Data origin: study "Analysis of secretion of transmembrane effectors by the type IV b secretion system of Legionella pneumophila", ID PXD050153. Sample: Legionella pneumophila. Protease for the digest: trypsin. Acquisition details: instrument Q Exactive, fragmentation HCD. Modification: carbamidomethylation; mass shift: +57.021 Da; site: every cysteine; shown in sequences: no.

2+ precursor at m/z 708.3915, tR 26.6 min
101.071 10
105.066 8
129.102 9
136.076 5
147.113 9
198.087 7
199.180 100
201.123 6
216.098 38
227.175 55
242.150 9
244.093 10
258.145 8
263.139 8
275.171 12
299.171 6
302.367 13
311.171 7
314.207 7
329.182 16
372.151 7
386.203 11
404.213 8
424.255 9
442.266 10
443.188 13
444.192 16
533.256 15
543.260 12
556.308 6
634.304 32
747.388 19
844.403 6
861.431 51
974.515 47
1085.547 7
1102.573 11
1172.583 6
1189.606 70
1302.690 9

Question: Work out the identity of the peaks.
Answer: 147.113 = y1+ +K | 275.171 = y2+ +Q | 404.213 = y3+ +E | 533.256 = y4+ +Q[+0.9840] | 634.304 = y5+ +T | 747.388 = y6+ +L | 861.431 = y7+ +N | 974.515 = y8+ +L | 1102.573 = y9+ +Q | 1189.606 = y10+ +S | 1302.690 = y11+ +L | 227.175 = b2+ +IL | 314.207 = b3+ +S | 442.266 = b4+ +Q | 129.102 = y1-H2O+ | 258.145 = y2-NH3+ | 386.203 = y3-H2O+ | 844.403 = y7-NH3+ | 1085.547 = y9-NH3+ | 1172.583 = y10-NH3+ | 424.255 = b4-H2O+ | 199.180 = a2+ | 198.087 = SQ-H2O internal | 201.123 = LS internal | 216.098 = SQ internal | 242.150 = QL internal | 311.171 = LSQ-H2O internal | 329.182 = LSQ internal | 101.071 = immonium Q

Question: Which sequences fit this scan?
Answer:
1. ILSQLNLTQ[+0.9840]EQK, 99%

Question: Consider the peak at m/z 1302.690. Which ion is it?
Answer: m/z 1302.690 represents y11+, namely the last 11 residues (LSQLNLTQEQK), charge 1+.

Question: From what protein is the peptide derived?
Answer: Uncharacterized protein (JBJ86_13300, A0A130M4J2), residues 42 to 53; the same sequence is also encoded elsewhere (other genes: 1).